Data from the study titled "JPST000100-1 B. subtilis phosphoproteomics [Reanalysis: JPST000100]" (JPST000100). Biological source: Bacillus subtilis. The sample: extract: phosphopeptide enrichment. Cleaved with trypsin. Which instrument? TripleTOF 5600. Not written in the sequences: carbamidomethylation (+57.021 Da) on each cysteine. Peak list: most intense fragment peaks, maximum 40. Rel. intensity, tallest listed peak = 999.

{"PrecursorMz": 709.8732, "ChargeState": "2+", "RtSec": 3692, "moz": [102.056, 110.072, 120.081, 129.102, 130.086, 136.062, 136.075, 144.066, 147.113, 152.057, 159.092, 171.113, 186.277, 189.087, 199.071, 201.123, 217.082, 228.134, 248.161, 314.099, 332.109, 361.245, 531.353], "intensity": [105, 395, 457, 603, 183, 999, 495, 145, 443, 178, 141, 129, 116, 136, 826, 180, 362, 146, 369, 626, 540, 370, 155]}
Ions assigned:
147.11: y1 +K
248.16: y2 +T
361.25: y3 +L
531.35: y5 +AV
217.08: b2 +DT
332.11: b3 +D
129.10: y1-H2O
130.09: y1-NH3
199.07: b2-H2O
314.10: b3-H2O
189.09: a2
171.11: int(AV)
201.12: int(LS)
228.13: int(VQ)
102.06: immonium E
Ranking:
1) DTDLSEVQAVLTK | secure, 99%
Modifications: none | Calculated mass: 1417.7300 Da | Backbone bonds with an ion: 6 of 12 | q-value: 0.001 | Species: Bacillus subtilis | Observed mass: 1417.732 Da